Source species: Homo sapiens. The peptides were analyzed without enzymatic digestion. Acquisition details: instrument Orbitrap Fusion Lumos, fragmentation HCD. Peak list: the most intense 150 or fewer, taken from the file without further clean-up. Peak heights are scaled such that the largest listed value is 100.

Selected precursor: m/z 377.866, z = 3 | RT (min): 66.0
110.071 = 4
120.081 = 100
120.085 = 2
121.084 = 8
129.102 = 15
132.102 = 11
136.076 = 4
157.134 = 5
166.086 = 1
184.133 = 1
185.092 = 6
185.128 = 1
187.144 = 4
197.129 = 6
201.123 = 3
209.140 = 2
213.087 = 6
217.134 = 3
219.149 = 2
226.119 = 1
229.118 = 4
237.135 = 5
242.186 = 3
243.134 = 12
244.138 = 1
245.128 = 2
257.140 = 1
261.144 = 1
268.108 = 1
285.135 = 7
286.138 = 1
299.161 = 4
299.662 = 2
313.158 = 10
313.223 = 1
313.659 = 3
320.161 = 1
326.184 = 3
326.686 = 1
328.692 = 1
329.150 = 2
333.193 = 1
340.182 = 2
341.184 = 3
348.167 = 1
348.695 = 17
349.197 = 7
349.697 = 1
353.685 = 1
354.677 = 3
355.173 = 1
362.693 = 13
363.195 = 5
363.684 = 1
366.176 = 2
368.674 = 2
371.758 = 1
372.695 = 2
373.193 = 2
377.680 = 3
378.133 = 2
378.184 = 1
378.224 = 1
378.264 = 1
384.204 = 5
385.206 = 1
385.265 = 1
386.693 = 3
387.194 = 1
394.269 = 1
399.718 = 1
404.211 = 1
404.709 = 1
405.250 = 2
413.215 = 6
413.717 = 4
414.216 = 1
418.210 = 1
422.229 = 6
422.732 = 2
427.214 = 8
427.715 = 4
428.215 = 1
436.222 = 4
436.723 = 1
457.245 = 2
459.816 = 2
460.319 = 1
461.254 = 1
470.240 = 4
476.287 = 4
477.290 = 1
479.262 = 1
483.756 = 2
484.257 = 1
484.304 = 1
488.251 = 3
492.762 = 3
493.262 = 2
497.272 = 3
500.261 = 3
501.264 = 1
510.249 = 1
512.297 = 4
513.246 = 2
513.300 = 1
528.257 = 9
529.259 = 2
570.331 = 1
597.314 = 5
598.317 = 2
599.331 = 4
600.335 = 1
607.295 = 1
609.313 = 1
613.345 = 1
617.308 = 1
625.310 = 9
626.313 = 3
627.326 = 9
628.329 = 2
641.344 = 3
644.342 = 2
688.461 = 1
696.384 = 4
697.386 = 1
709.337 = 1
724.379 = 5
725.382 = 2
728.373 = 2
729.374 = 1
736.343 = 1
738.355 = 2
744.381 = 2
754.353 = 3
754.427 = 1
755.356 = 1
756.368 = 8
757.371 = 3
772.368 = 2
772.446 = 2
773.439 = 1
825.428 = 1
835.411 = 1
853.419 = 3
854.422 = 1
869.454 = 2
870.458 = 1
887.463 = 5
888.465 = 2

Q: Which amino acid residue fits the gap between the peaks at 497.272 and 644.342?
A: The spacing of 147.070 matches phenylalanine (F), whose residue mass is 147.068.

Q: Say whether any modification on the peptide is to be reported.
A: No.

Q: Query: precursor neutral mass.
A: Result 1130.576 Da; calc: (m/z − 1.00728) × 3.

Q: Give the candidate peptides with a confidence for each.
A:
* FPDKFHVEL (confidence 0.99)

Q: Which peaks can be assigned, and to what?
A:
mz,ion
132.10,y(1)
261.14,y(2)
497.27,y(4)
644.34,y(5)
887.46,y(7)
492.76,y(8)(2+)
245.13,b(2)
488.25,b(4)
386.69,b(6)(2+)
243.13,y(2)-H2O
479.26,y(4)-H2O
754.43,y(6)-H2O
869.45,y(7)-H2O
483.76,y(8)-H2O(2+)
470.24,b(4)-H2O
617.31,b(5)-H2O
217.13,a(2)
185.09,int. PD-CO
201.12,int. VE-CO
209.14,int. HV-CO
213.09,int. PD
229.12,int. VE
237.14,int. HV
257.14,int. FH-CO
285.14,int. FH
341.18,int. PDK
348.17,int. HVE-H2O
366.18,int. HVE
384.20,int. FHV
512.30,int. KFHV
513.25,int. FHVE
528.26,int. DKFH
625.31,int. PDKFH
724.38,int. PDKFHV
110.07,imm H
120.08,imm F
121.08,imm F 13C
244.14,y(2)-H2O 13C
286.14,int. FH 13C
385.21,int. FHV 13C
387.19,b(6)(2+) 13C
484.26,y(8)-H2O(2+) 13C
493.26,y(8)(2+) 13C
513.30,int. KFHV 13C
529.26,int. DKFH 13C
626.31,int. PDKFH 13C
725.38,int. PDKFHV 13C
870.46,y(7)-H2O 13C
888.47,y(7) 13C

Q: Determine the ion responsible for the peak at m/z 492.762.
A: The peak at m/z 492.762 is y(8)(2+): the last 8 residues (PDKFHVEL), charge 2+.

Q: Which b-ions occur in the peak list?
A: b2, b4 and b6.